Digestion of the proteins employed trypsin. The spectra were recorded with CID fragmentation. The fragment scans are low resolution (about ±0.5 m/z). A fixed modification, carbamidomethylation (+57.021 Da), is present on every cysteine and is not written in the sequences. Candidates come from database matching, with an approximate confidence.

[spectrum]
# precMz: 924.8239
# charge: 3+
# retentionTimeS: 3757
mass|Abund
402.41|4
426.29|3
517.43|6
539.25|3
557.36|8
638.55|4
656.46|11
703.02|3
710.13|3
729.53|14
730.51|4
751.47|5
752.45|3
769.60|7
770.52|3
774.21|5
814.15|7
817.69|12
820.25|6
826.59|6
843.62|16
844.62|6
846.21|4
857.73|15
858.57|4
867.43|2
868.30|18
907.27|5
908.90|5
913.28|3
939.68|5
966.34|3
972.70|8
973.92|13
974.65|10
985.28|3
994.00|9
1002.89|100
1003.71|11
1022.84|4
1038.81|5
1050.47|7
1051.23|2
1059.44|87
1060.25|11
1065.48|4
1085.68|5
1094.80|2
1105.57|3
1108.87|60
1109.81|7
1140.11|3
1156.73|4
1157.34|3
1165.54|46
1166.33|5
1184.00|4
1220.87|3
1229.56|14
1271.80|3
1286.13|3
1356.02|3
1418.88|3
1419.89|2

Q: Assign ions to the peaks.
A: 402.41 -> y3; 426.29 -> b4-H2O; 517.43 -> y4; 557.36 -> b5; 638.55 -> b6-H2O; 656.46 -> b6; 710.13 -> y12(2+); 729.53 -> y6; 730.51 -> y6 13C; 769.60 -> b7; 770.52 -> b7 13C; 774.21 -> y13(2+); 817.69 -> y14(2+); 826.59 -> b8; 843.62 -> y7; 857.73 -> y23(3+); 868.30 -> y15(2+); 939.68 -> b9; 972.70 -> y8; 973.92 -> y17(2+); 1002.89 -> y18(2+); 1022.84 -> b19(2+); 1038.81 -> b10; 1059.44 -> y19(2+); 1085.68 -> y9; 1108.87 -> y20(2+); 1165.54 -> y21(2+); 1229.56 -> y22(2+); 1271.80 -> y11; 1418.88 -> y12; 1419.89 -> y12 13C

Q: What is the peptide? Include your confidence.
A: SDLQLVLGLVTSKFGELENPDDVKR (99%)

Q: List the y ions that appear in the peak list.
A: y3, y4, y6, y7, y8, y9, y11, y12, y13, y14, y15, y17, y18, y19, y20, y21, y22 and y23.

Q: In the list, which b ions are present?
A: b5, b6, b7, b8, b9, b10 and b19.

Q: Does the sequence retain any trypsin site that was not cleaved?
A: 2, located after K13 and K24.

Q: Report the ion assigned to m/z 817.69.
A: Peak m/z 817.69 -> y14(2+): the last 14 residues (SKFGELENPDDVKR), charge 2+.